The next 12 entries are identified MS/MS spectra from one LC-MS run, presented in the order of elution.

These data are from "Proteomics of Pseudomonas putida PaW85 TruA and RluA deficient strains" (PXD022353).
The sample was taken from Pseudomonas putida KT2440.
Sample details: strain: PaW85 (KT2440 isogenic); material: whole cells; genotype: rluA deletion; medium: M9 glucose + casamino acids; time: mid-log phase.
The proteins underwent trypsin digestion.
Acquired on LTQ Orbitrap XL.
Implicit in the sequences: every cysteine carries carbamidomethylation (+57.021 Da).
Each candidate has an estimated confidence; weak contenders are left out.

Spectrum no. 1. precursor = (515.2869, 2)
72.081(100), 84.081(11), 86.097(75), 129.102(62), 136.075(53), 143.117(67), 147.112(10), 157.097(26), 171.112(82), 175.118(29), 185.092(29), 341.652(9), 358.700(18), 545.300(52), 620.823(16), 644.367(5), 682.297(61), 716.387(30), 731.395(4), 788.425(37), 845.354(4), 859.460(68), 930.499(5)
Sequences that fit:
#1 VAAGSVGIAER	99%
Share of listed intensity explained: 72% | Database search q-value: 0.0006
Interpreted peaks: 72.081 is imm. V; 171.112 is b2; 86.097 is imm. L/I; 859.460 is y9; 143.117 is a2; 129.102 is int(VG-CO); 545.300 is y5; 788.425 is y8; 175.118 is y1; 157.097 is int(VG); 930.499 is y10; 644.367 is y6; 731.395 is y7

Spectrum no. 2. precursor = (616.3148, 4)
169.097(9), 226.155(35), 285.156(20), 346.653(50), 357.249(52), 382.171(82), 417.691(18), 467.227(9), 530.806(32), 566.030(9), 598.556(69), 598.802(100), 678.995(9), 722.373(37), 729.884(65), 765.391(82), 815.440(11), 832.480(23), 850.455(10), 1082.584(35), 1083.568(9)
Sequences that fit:
#1 APEGEAAHAVAPAAHPVRDEEPKL	90%
Share of listed intensity explained: 79% | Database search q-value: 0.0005
Interpreted peaks: 598.802 is y23^4 13C; 765.391 is y22^3; 382.171 is b8^2; 598.556 is y23^4; 729.884 is y13^2; 357.249 is y3; 722.373 is y21^3; 1082.584 is y9; 226.155 is int(PK); 417.691 is b9^2; 850.455 is y16^2; 467.227 is b10^2; 169.097 is b2

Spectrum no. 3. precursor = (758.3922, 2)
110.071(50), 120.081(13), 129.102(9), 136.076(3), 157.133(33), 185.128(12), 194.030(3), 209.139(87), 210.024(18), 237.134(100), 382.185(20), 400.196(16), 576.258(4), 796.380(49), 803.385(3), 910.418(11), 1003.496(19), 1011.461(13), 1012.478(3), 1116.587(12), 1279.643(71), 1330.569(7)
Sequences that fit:
#1 HVYITVNINEGEK	90%
Share of listed intensity explained: 71% | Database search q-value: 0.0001
Interpreted peaks: 237.134 is b2; 209.139 is a2; 1279.643 is y11; 110.071 is imm. H; 382.185 is b3-H2O; 1003.496 is y9; 400.196 is b3; 1116.587 is y10; 129.102 is y1-H2O; 576.258 is y5; 136.076 is imm. Y; 803.385 is y7

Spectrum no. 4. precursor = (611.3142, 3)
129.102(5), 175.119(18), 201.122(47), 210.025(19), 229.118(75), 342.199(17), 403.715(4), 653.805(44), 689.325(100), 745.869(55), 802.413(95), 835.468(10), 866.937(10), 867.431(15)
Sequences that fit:
#1 VELLAGEQADRQAFER	90%
Share of listed intensity explained: 91% | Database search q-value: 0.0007
Interpreted peaks: 689.325 is y12^2; 802.413 is y14^2; 229.118 is b2; 745.869 is y13^2; 201.122 is a2; 653.805 is y11^2; 175.119 is y1; 342.199 is b3; 866.937 is y15^2; 403.715 is y6^2

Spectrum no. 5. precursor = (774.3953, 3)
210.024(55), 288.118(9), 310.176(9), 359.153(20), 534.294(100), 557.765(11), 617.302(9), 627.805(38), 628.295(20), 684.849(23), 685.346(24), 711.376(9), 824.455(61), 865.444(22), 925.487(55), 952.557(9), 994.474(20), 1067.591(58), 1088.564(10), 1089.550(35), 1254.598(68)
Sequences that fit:
#1 SARPELGIKDPYELNEAQYK	90%
Share of listed intensity explained: 59% | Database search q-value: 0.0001
Interpreted peaks: 534.294 is b10^2; 1254.598 is y10; 824.455 is b8; 1067.591 is b10; 627.805 is y10^2; 865.444 is y7; 994.474 is y8; 310.176 is y2; 952.557 is b9; 711.376 is b7

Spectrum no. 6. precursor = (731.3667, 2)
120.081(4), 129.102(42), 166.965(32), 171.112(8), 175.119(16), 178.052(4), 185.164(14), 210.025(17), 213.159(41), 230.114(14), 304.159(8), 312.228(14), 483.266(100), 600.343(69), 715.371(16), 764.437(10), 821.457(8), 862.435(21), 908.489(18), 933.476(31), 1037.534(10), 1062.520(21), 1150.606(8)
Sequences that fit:
#1 GLTQEAFDPAASVR	99%
Share of listed intensity explained: 38% | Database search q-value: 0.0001
Interpreted peaks: 600.343 is y6; 933.476 is y9; 1062.520 is y10; 862.435 is y8; 715.371 is y7; 175.119 is y1; 230.114 is int(AAS); 171.112 is b2; 120.081 is imm. F
Probably co-isolated: VLVLESGPAIPPNR [z=2] - 213.159 is b2; 312.228 is b3; 483.266 is y4; 764.437 is y7; 821.457 is y8; 908.489 is y9; 1037.534 is y10

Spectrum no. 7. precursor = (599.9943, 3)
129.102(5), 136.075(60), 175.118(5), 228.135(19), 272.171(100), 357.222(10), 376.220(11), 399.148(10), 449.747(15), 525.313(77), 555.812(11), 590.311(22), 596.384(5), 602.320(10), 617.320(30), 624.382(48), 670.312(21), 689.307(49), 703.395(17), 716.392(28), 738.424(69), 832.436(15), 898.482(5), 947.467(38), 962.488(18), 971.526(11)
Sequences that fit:
#1 RVTPAVNLDELDVAASK	99%
Share of listed intensity explained: 47% | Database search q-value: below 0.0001
Interpreted peaks: 525.313 is b5; 738.424 is b7; 624.382 is b6; 947.467 is y9; 590.311 is y6; 228.135 is int(NL); 703.395 is y7; 832.436 is y8; 376.220 is y4; 357.222 is b3; 129.102 is y1-H2O; 596.384 is a6

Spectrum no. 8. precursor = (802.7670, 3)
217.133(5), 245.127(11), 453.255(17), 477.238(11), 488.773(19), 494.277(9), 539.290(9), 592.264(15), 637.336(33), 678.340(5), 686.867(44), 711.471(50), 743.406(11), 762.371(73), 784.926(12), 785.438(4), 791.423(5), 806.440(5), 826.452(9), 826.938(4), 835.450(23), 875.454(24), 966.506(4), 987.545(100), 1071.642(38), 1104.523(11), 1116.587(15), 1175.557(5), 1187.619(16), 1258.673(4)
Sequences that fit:
#1 TAPAAAVEPVAVAAAEPVLVETSSR	90%
Share of listed intensity explained: 28% | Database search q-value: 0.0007
Interpreted peaks: 987.545 is y9; 1187.619 is y11; 1116.587 is y10; 245.127 is y2-NH3; 494.277 is y9^2; 791.423 is y7; 678.340 is y6; 1258.673 is y12

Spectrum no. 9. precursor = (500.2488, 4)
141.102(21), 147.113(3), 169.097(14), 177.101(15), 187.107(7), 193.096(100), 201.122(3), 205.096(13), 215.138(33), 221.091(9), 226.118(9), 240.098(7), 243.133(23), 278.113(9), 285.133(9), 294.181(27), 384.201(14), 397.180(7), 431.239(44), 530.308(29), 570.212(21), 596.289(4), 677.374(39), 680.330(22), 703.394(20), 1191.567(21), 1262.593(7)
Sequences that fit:
#1 GYGFITPAGGGDDLFVHFK	99%
Share of listed intensity explained: 82% | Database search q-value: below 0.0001
Interpreted peaks: 193.096 is a2; 431.239 is y3; 677.374 is y5; 215.138 is int(IT); 530.308 is y4; 294.181 is y2; 680.330 is y13^2; 141.102 is int(PA-CO); 1191.567 is y11; 177.101 is int(GF-CO); 169.097 is int(PA); 384.201 is int(FVH); 205.096 is int(GF); 221.091 is b2; 226.118 is int(PAG); 278.113 is b3; 285.133 is int(HF); 596.289 is y11^2; 147.113 is y1

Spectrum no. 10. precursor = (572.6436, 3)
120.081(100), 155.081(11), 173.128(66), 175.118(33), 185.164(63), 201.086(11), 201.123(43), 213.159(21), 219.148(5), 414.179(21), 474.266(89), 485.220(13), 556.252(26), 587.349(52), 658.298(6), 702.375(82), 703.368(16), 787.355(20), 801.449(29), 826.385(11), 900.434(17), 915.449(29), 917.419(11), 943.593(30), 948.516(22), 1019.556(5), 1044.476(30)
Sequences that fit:
#1 VLPGMQAAFVDIGLER	99%
Share of listed intensity explained: 66% | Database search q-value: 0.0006
Interpreted peaks: 120.081 is imm. F; 474.266 is y4; 702.375 is y6; 185.164 is a2; 587.349 is y5; 175.118 is y1; 801.449 is y7; 556.252 is int(PGMQAA); 948.516 is y8; 414.179 is int(PGMQ); 213.159 is b2; 485.220 is int(PGMQA); 155.081 is int(PG); 1019.556 is y9

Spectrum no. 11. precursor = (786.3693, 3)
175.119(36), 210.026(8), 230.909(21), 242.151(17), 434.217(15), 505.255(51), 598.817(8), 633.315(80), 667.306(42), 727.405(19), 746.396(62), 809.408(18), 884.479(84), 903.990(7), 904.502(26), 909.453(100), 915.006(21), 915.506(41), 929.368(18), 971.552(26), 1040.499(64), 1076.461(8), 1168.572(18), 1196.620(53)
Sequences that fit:
#1 LDEQEQADFLQMYLQAMQR	99%
Share of listed intensity explained: 56% | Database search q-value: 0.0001
Interpreted peaks: 909.453 is y7; 633.315 is y5; 1040.499 is y8; 746.396 is y6; 505.255 is y4; 175.119 is y1; 1168.572 is y9; 929.368 is b8; 242.151 is int(LQ); 434.217 is y3; 1076.461 is b9

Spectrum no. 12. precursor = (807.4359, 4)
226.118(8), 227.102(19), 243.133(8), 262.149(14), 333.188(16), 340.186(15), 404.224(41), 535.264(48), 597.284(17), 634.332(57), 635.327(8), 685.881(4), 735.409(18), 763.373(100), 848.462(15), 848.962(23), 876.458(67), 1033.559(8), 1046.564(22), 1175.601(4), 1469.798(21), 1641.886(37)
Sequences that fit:
#1 TAPQMLIELFRIEVPEIAEGLIEVMAASR	90%
Share of listed intensity explained: 84% | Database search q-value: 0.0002
Interpreted peaks: 763.373 is y7; 876.458 is y8; 634.332 is y6; 535.264 is y5; 404.224 is y4; 1641.886 is b14; 1046.564 is y10; 227.102 is int(PE); 597.284 is int(PEIAEG); 333.188 is y3; 340.186 is int(PEI); 262.149 is y2; 226.118 is int(PQ); 1033.559 is y19-NH3^2; 243.133 is int(IE); 1175.601 is y11